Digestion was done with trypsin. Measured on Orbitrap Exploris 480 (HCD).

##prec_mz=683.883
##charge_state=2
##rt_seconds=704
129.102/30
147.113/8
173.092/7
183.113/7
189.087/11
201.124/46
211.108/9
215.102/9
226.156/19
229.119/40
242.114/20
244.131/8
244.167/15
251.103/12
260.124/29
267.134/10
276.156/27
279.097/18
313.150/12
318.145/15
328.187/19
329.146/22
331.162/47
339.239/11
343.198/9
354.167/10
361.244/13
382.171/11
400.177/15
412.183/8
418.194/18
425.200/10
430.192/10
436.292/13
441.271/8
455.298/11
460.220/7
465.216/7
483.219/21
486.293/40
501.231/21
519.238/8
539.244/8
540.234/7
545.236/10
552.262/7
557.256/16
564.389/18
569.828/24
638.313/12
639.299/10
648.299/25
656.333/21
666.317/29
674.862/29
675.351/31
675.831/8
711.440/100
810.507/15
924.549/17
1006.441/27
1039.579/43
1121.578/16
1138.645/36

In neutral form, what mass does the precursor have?
1365.751 Da [(m/z − 1.00728) × 2].

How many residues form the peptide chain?
Peptide length = 12 residues.

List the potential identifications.
EVVDNVPKPIKE
Probability: 0.99

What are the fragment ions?
201.124 a2; 211.108 b2-H2O; 215.102 internal-VD; 226.156 internal-PK; 229.119 b2; 276.156 y2; 328.187 b3; 329.146 internal-VDN; 339.239 internal-KPI; 425.200 b4-H2O; 436.292 internal-PKPI; 486.293 y4; 539.244 b5-H2O; 540.234 b5-NH3; 557.256 b5; 564.389 internal-PKPIK; 569.828 y10²⁺; 638.313 b6-H2O; 639.299 b6-NH3; 711.440 y6; 810.507 y7; 924.549 y8; 1039.579 y9; 1138.645 y10

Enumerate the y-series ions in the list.
y2, y4, y6, y7, y8, y9 and y10.

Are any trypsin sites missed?
1 in total, after K11.